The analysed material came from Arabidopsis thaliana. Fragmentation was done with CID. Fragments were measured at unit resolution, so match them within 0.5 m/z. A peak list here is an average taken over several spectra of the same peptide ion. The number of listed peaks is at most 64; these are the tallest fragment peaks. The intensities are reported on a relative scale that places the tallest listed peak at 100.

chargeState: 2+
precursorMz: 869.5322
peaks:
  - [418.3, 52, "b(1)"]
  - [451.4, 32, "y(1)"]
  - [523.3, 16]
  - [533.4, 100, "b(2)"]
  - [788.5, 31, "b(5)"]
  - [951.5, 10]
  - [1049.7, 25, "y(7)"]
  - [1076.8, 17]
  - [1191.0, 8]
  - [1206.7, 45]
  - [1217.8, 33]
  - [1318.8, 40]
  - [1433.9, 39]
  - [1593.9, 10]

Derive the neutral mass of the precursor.
1737.050 Da, found by subtracting 1.00728 from the m/z and multiplying the difference by 2.

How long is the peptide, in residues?
Residues: 11.

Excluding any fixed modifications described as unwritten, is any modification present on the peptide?
Yes, record an iTRAQ 8-plex tag on the N-terminus and an iTRAQ 8-plex tag on K11.

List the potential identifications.
(itraq8)-LDGVVTLVDAK(itraq8)
Certainty: 99%
Lower-ranked matches: none in contention

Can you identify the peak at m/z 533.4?
At m/z 533.4 the ion is b(2), which denotes the first 2 residues (LD), charge 1+.

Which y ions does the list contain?
y1 and y7.

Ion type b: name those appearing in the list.
b1, b2 and b5.